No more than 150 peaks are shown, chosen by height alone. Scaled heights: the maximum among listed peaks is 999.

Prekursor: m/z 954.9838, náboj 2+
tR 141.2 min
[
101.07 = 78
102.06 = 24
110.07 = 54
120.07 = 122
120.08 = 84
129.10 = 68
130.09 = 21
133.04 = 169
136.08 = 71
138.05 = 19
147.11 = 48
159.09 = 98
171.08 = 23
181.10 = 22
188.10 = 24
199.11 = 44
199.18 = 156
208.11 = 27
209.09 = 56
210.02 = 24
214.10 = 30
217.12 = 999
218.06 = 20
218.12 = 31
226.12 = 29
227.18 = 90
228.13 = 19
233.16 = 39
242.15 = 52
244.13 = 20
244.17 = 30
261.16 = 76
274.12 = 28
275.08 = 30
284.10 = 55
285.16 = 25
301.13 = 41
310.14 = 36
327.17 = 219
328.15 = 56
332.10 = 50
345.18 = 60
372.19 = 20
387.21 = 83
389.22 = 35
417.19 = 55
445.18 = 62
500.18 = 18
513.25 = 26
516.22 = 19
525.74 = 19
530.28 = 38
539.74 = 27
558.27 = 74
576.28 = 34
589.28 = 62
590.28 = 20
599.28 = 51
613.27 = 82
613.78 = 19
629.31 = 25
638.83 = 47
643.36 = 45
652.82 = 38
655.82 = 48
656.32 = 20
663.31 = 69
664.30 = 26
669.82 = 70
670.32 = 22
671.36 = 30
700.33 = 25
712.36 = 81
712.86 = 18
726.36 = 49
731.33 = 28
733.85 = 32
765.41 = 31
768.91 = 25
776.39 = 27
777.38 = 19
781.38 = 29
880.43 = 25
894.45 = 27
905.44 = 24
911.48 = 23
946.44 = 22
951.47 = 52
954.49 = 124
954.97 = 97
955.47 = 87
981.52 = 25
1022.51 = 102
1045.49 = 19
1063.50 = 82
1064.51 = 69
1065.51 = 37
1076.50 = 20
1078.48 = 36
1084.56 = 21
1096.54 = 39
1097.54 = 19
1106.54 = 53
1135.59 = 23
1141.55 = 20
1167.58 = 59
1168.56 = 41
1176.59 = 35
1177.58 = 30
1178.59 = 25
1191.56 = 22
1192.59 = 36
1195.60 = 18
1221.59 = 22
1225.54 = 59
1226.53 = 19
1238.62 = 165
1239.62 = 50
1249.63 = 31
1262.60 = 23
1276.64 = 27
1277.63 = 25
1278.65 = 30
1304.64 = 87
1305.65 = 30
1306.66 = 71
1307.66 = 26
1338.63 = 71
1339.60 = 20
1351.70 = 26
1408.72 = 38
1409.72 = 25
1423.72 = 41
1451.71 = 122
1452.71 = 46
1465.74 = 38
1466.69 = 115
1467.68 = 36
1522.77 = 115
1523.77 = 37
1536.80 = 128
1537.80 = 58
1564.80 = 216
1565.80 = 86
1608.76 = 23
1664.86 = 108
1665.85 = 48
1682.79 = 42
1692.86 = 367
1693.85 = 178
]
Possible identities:
* LLC[+57.0215]GGGIAADRGYFIQPT, confident, 99%
Explained intensity: 60% | Backbone bonds with an ion: 15 of 17 | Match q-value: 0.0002 | From protein: Aldehyde dehydrogenase, mitochondrial (ALDH2, P05091) | Species: Homo sapiens | Neutral mass: 1907.953 Da | Cleavage: one end was not made by the enzyme | Order not shown by the fragments: G12-Y13
Labelled peaks:
101.07  imm Q
102.06  y1-H2O
120.07  y1
120.08  imm F
133.04  imm C(cam)
136.08  imm Y
199.11  y2-H2O
199.18  a2
217.12  y2
218.06  int(C[+57.0215]G)
218.12  y2 M+1
226.12  int(QP)
227.18  b2
228.13  int(GGI)
233.16  int(FI-CO)
242.15  int(IQ)
261.16  int(FI)
274.12  int(LC[+57.0215])
275.08  int(C[+57.0215]GG)
285.16  int(GGGI)
327.17  y3-H2O
328.15  y3-NH3
332.10  int(C[+57.0215]GGG)
345.18  y3
387.21  b3
389.22  int(FIQ)
530.28  a6
558.27  b6
643.36  a7
652.82  b13^2
671.36  b7
726.36  b14^2
981.52  y8
1084.56  b11
1096.54  y9
1097.54  y9 M+1
1167.58  y10
1221.59  y11-NH3
1238.62  y11
1239.62  y11 M+1
1276.64  a13
1304.64  b13
1305.65  b13 M+1
1351.70  y12
1408.72  y13
1409.72  y13 M+1
1423.72  a14
1451.71  b14
1452.71  b14 M+1
1465.74  y14
1522.77  y15
1523.77  y15 M+1
1536.80  a15
1537.80  a15 M+1
1564.80  b15
1565.80  b15 M+1
1664.86  a16
1665.85  a16 M+1
1682.79  y16
1692.86  b16
1693.85  b16 M+1

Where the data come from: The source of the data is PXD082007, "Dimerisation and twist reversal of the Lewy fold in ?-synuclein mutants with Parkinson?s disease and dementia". Organism: Homo sapiens. Sample conditions: material: brain; extract: sarkosyl-insoluble fraction; method: label-free LC-MS/MS, Q Exactive Plus. Proteolysis was carried out with trypsin. Ion dissociation was performed by HCD.